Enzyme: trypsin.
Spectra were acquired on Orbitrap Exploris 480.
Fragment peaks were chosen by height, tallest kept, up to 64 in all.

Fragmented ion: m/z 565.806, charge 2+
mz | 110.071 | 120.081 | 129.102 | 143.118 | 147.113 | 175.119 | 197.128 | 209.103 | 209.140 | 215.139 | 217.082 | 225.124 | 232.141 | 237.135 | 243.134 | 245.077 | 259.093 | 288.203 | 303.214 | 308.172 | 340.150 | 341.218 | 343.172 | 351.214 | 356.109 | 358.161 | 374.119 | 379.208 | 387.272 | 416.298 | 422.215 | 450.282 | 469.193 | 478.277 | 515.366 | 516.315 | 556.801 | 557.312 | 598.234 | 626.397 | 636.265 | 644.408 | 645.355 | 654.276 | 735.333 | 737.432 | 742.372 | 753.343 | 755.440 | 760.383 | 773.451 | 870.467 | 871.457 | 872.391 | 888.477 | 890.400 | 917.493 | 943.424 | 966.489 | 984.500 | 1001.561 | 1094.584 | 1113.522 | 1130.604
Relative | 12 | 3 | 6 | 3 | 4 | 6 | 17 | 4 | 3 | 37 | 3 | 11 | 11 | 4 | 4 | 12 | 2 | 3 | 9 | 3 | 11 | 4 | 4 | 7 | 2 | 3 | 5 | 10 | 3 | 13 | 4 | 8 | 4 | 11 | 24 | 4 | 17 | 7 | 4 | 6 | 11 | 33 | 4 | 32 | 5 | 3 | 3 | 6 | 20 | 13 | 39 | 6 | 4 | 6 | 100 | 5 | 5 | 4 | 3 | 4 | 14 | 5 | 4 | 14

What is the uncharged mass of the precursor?
The value is 1129.597 Da, the product of (m/z − 1.00728) and 2.

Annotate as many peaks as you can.
y1 +K 147.113
y2 +R 303.214
y3 +I 416.298
y4 +V 515.366
y5 +E 644.408
y6 +E 773.451
y7 +D 888.477
y8 +L 1001.561
b2 +EL 243.134
b3 +D 358.161
b8 984.500
y1-H2O 129.102
y5-H2O 626.397
y6-H2O 755.440
y7-H2O 870.467
y7-NH3 871.457
b2-H2O 225.124
b3-H2O 340.150
b4-H2O 469.193
b5-H2O 598.234
b8-H2O 966.489
a2 215.139
precursor-H2O++ 556.801
precursor 1130.604
internal DE-CO 217.082
internal DE 245.077
internal EE 259.093
internal DEE-H2O 356.109
internal DEE 374.119

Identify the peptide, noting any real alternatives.
ELDEEVIRK
Assignment confidence: 99%

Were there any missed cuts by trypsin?
Missed cleavage count: 1; located after R8.

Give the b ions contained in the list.
b2, b3 and b8.